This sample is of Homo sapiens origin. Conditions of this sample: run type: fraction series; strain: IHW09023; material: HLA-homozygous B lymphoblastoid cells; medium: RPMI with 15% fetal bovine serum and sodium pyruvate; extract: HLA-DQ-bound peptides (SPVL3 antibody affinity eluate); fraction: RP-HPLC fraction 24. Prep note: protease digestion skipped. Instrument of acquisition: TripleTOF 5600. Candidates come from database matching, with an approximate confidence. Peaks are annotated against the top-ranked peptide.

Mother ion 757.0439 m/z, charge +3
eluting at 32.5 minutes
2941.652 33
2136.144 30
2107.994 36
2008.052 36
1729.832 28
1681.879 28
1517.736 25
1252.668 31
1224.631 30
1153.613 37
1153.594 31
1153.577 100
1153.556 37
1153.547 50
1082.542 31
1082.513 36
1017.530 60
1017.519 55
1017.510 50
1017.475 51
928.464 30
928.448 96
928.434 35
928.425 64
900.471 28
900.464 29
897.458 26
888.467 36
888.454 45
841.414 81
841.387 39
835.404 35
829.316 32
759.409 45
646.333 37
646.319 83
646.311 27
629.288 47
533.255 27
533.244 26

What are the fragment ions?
{"y_4": 533.244, "y_5-NH3": 629.288, "y_5": 646.319, "y_6": 759.409, "b_7": 841.387, "y_7": 888.454, "b_8": 928.425, "y_8": 1017.475, "b_10": 1082.513, "b_11": 1153.547, "a_12": 1224.631, "b_12": 1252.668, "b_18": 2008.052}

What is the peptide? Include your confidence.
1. (+42.01)-ADWARAQSPGAVEEILDREN, 0.99

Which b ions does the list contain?
b7, b8, b10, b11, b12 and b18.